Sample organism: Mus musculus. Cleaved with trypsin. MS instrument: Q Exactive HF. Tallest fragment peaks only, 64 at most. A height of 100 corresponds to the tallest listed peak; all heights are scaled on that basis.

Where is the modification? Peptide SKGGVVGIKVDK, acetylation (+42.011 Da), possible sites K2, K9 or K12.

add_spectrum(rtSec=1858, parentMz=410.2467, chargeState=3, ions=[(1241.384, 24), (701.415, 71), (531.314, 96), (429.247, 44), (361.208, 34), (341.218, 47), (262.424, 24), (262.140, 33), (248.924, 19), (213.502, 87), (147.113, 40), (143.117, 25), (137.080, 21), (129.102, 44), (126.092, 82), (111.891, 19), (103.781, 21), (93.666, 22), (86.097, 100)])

Ion evidence (y1 at 147.113, y2 at 262.140 and y3 at 361.208) fits K9, not K12. b5 at 429.247, y4 at 531.314 and y6 at 701.415 will fit K9 but will not fit K2. The site of modification is K9; the peptide is SKGGVVGIK[+42.0106]VDK.

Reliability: 0.99
Peak assignments: {"86.097": "L/I immonium", "126.092": "K(ac)-NH3 immonium", "129.102": "y1-H2O", "137.080": "b3(2+)", "143.117": "K(ac) immonium", "147.113": "y1", "262.140": "y2", "341.218": "GIK[+42.0106] internal", "361.208": "y3", "429.247": "b5", "531.314": "y4", "701.415": "y6"}